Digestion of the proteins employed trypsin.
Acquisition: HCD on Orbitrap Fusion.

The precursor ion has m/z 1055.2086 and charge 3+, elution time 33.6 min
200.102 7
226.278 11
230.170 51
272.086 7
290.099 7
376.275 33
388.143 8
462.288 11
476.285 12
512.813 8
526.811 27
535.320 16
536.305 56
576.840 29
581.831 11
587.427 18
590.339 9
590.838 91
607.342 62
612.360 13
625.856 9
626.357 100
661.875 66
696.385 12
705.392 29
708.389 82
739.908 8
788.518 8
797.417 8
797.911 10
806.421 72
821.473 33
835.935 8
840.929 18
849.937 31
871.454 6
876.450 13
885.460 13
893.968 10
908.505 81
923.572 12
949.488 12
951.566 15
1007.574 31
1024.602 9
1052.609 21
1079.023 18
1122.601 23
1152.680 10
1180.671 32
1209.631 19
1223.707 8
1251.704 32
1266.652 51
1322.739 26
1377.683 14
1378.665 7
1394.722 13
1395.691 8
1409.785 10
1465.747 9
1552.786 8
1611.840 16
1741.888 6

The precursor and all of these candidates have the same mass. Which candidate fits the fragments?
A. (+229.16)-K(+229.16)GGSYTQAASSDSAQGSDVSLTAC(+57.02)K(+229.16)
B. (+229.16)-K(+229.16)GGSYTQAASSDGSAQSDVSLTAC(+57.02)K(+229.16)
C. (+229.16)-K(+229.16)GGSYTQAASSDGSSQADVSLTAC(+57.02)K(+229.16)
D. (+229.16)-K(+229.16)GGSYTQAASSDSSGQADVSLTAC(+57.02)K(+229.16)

A, peptide (+229.16)-K(+229.16)GGSYTQAASSDSAQGSDVSLTAC(+57.02)K(+229.16).

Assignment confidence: 0.99
Peak identities:
- y1, 376.28
- y2, 536.31
- y3, 607.34
- y4, 708.39
- y5, 821.47
- y6, 908.51
- y7, 1007.57
- y8, 1122.60
- y9, 1209.63
- y10, 1266.65
- y11, 1394.72
- y12, 1465.75
- y13, 1552.79
- b1, 587.43
- b5, 951.57
- b5²⁺, 476.29
- b6, 1052.61
- b6²⁺, 526.81
- b7, 1180.67
- b7²⁺, 590.84
- b8, 1251.70
- b8²⁺, 626.36
- b9, 1322.74
- b9²⁺, 661.88
- b10, 1409.79
- b10²⁺, 705.39
- b12, 1611.84
- b12²⁺, 806.42
- b13²⁺, 849.94
- b14²⁺, 885.46
- b15²⁺, 949.49
- b18²⁺, 1079.02
- y11-NH3, 1377.68
- b7-H2O²⁺, 581.83
- b10-H2O²⁺, 696.39
- b11-H2O²⁺, 739.91
- b12-H2O²⁺, 797.42
- b12-NH3²⁺, 797.91
- b13-H2O²⁺, 840.93
- b14-H2O²⁺, 876.45
- a5, 923.57
- a7, 1152.68
- a8, 1223.71
- int(QA), 200.10
- int(SSD-H2O), 272.09
- int(SSD), 290.10
- int(QGSD), 388.14
- intact tag, 230.17